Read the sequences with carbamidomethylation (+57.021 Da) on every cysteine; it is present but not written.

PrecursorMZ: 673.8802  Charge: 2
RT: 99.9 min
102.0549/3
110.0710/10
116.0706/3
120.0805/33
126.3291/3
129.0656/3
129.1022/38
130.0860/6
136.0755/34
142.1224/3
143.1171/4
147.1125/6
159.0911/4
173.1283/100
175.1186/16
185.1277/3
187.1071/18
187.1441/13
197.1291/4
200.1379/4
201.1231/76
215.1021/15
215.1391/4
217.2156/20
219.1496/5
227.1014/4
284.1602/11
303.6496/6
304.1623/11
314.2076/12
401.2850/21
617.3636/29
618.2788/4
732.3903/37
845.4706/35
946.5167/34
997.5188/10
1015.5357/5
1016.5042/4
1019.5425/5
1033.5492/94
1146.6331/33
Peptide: SIISTIDTDLLR [99%]
Mods: none
Molecular formula: C58H103N15O21
Monoisotopic mass: 1345.7453 Da
Mass error: +0.4 ppm
Explained intensity: 66%
Cleavages seen: 8 of 11
Protein: Penicillin-binding protein PBP1B (pbp1b, A0AAX1K2I8)
Position in protein: 109-120
Precursor neutral mass: 1345.746 Da
Fragment assignments:
a(2) 173.1283
y(1) 175.1186
internal TI-CO 187.1441
internal TI-H2O 197.1291
b(2) 201.1231
internal TI 215.1391
b(3) 314.2076
y(3) 401.2850
y(5) 617.3636
y(6) 732.3903
y(7) 845.4706
y(8) 946.5167
y(9)-H2O 1015.5357
y(9) 1033.5492
y(10) 1146.6331

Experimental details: Species: Streptococcus mutans serotype C. Sample details: material: cytoplasmic membrane; medium: Terleckyj defined medium; genotype: sfp deletion. Enzymatic digestion was performed using trypsin. Data were collected on Q Exactive HF.